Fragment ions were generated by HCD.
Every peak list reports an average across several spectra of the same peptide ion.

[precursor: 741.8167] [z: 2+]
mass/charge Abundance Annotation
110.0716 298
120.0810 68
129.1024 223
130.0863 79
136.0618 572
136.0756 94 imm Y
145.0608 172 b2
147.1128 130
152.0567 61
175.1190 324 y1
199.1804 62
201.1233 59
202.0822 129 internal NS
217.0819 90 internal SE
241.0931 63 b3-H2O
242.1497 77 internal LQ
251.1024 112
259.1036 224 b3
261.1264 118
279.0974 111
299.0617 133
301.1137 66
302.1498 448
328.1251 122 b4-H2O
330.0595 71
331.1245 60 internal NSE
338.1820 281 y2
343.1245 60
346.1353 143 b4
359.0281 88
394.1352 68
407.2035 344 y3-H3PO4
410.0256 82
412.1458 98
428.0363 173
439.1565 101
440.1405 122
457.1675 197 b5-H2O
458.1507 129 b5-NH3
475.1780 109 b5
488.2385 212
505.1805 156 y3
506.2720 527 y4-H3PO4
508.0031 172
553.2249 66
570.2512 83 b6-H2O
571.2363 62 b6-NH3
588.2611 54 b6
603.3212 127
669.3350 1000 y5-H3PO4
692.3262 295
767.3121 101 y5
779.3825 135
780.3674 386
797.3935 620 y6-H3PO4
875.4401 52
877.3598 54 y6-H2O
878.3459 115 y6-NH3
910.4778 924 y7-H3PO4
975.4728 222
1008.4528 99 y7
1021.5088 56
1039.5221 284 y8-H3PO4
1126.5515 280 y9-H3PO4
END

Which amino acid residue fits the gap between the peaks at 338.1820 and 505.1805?
Spacing 166.9985 -> serine (S) with phosphorylation, residue mass 166.9984.

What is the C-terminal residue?
That is arginine (R).

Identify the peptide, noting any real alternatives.
SGNSELQYVS[+79.9663]YR (secure, 99%)

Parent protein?
DNA-directed RNA polymerase subunit beta (rpoB, P0A8V2), residues 63 to 74.

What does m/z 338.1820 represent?
Assignment for m/z 338.1820: y2, i.e. the last 2 residues (YR), charge 1+.

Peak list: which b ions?
b2, b3, b4, b5 and b6.